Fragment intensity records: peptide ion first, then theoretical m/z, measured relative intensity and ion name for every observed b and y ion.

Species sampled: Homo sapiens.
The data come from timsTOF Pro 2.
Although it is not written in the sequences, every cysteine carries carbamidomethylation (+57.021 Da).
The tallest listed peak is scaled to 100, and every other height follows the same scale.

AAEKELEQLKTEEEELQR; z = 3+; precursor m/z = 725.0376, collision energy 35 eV
400.219, 43 <b4>; 416.262, 50 <y3>; 450.227, 46 <b8 2+>; 529.262, 33 <b5>; 545.304, 41 <y4>;
581.291, 100 <y9 2+>; 621.340, 60 <b11 2+>; 637.833, 35 <y10 2+>; 642.346, 37 <b6>; 674.347, 23 <y5>;
685.862, 55 <b12 2+>; 701.862, 39 <y11 2+>; 750.383, 42 <b13 2+>; 766.384, 30 <y12 2+>; 771.388, 60 <b7>;
803.389, 58 <y6>; 822.926, 59 <y13 2+>; 879.426, 22 <b15 2+>; 887.447, 86 <y14 2+>; 899.447, 26 <b8>;
932.432, 34 <y7>; 951.494, 58 <y15 2+>; 999.997, 39 <b17 2+>; 1012.531, 50 <b9>; 1016.016, 36 <y16 2+>;
1033.480, 41 <y8>; 1051.534, 43 <y17 2+>; 1140.626, 26 <b10>; 1161.575, 32 <y9>; 1241.674, 33 <b11>;
1531.760, 49 <y12>

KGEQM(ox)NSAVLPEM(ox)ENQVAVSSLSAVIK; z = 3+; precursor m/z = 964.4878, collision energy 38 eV
260.197, 100 <y2>; 396.171, 96 <b7 2+>; 517.334, 54 <y5>; 704.303, 68 <b6>; 804.483, 96 <y8>;
862.372, 36 <b8>; 903.551, 68 <y9>; 909.469, 49 <y17 2+>; 909.904, 96 <b16 2+>; 961.441, 76 <b9>;
974.588, 67 <y10>; 994.956, 82 <b18 2+>; 1073.656, 36 <y11>; 1074.525, 51 <b10>; 1131.522, 50 <b21 2+>

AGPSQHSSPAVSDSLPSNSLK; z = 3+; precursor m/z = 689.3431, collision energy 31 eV
347.229, 47 <y3>; 460.715, 100 <b10 2+>; 510.249, 64 <b11 2+>; 524.269, 23 <y10 2+>; 548.304, 61 <y5>;
553.765, 82 <b12 2+>; 573.804, 54 <y11 2+>; 645.357, 96 <y6>; 654.794, 77 <b14 2+>; 665.300, 65 <b7>;
752.332, 50 <b8>; 758.441, 51 <y7>; 845.473, 51 <y8>; 920.422, 33 <b10>; 960.458, 53 <b20 2+>;
960.500, 47 <y9>; 1019.490, 57 <b11>; 1047.532, 29 <y10>; 1146.600, 29 <y11>

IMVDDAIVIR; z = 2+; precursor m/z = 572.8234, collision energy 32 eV
245.132, 67 <b2>; 288.203, 42 <y2>; 344.200, 43 <b3>; 387.271, 44 <y3>; 500.355, 8 <y4>;
571.393, 76 <y5>; 574.254, 31 <b5>; 645.291, 47 <b6>; 686.420, 92 <y6>; 758.375, 42 <b7>;
801.446, 100 <y7>; 900.515, 86 <y8>; 1031.555, 36 <y9>

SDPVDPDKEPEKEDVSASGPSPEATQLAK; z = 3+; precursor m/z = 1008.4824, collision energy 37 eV
514.214, 58 <b5>; 631.377, 39 <y6>; 840.884, 94 <b15 2+>; 857.473, 26 <y8>; 963.434, 100 <b18 2+>;
991.945, 63 <b19 2+>; 1041.557, 82 <y10>; 1098.579, 53 <y11>

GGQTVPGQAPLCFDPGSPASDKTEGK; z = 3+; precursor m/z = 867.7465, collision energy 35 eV
344.156, 62 <b4>; 443.225, 48 <b5>; 1006.532, 53 <b11>; 1019.500, 44 <y10>; 1080.007, 100 <y21 2+>

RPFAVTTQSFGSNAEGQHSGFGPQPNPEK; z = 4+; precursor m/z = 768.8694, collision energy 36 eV
254.161, 43 <b2>; 336.695, 57 <b6 2+>; 373.208, 85 <y3>; 401.230, 51 <b3>; 451.248, 67 <b8 2+>;
472.267, 80 <b4>; 494.764, 56 <b9 2+>; 568.298, 53 <b10 2+>; 571.335, 100 <b5>; 584.304, 80 <y5>;
596.809, 52 <b11 2+>; 640.325, 70 <b12 2+>; 672.383, 85 <b6>; 697.347, 66 <b13 2+>; 732.865, 49 <b14 2+>;
740.352, 60 <y14 2+>; 773.430, 35 <b7>; 804.874, 48 <y15 2+>; 809.415, 58 <y7>; 840.392, 72 <y16 2+>;
866.437, 38 <y8>; 889.926, 59 <b17 2+>; 897.414, 51 <y17 2+>; 901.489, 71 <b8>; 940.930, 79 <y18 2+>;
969.440, 79 <y19 2+>; 988.521, 38 <b9>; 1042.975, 77 <y20 2+>; 1070.526, 35 <y10>; 1086.491, 73 <y21 2+>;
1135.589, 19 <b10>; 1150.520, 44 <y22 2+>; 1157.559, 24 <y11>; 1192.611, 34 <b11>

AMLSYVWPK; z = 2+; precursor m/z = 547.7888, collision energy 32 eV
430.245, 62 <y3>; 529.313, 14 <y4>; 692.377, 60 <y5>; 779.409, 68 <y6>; 892.493, 100 <y7>;
1023.533, 54 <y8>

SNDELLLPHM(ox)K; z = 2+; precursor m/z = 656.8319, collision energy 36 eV
431.207, 30 <y3>; 446.152, 38 <b4>; 528.260, 100 <y4>; 559.236, 37 <b5>; 641.344, 31 <y5>;
672.320, 43 <b6>

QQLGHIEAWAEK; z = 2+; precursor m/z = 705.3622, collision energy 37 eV
276.155, 93 <y2>; 347.193, 87 <y3>; 370.208, 62 <b3>; 533.272, 96 <y4>; 564.289, 92 <b5>;
604.309, 83 <y5>; 733.352, 100 <y6>; 806.416, 80 <b7>; 846.436, 92 <y7>; 877.453, 52 <b8>;
983.495, 78 <y8>; 1040.516, 52 <y9>; 1134.569, 77 <b10>; 1153.600, 60 <y10>; 1281.659, 65 <y11>

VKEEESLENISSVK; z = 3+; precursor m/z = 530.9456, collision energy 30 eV
333.213, 23 <y3>; 408.211, 30 <b7 2+>; 420.245, 100 <y4>; 445.253, 41 <y8 2+>; 486.256, 35 <b4>;
533.329, 52 <y5>; 615.298, 43 <b5>; 647.372, 61 <y6>; 702.330, 53 <b6>; 746.380, 21 <y13 2+>;
776.415, 45 <y7>; 815.415, 36 <b7>; 889.499, 22 <y8>; 944.457, 18 <b8>; 1058.500, 18 <b9>